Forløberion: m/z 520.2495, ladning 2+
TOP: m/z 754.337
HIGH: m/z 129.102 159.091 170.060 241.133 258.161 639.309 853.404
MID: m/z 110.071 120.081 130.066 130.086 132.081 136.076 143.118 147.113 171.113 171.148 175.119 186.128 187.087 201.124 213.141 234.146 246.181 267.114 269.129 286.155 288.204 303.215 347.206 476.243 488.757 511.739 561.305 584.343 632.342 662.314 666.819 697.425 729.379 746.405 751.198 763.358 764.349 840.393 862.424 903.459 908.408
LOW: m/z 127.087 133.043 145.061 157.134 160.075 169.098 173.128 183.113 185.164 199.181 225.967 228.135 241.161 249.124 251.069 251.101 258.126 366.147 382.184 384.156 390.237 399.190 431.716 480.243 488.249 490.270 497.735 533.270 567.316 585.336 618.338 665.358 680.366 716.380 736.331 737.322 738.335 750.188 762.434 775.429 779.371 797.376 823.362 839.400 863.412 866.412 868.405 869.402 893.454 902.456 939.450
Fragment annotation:
ion	m/z
y1 +R	175.119
y3 +AT	347.206
y4 +E	476.243
y5 +Y	639.309
y6 +D	754.337
y7 +V	853.404
b2 +WV	286.155
y6-18	736.331
a2	258.161
Y immonium	136.076
W immonium	159.091
Peptide: WVDYEATR
P(correct): 0.90
Modifications: none; Monoisotopic mass: 1038.4771 Da; Error: +7.1 ppm; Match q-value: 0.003; Measured neutral mass: 1038.484 Da

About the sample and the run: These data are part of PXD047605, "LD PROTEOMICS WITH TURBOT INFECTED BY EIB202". The origin of the sample is Scophthalmus maximus. Recorded for this sample: material: liver lipid droplets; time: 48 hours post-injection; treatment: PBS injection (control). The enzyme used for digestion was trypsin. For these measurements the instrument was Q Exactive HF and fragmentation was done by HCD.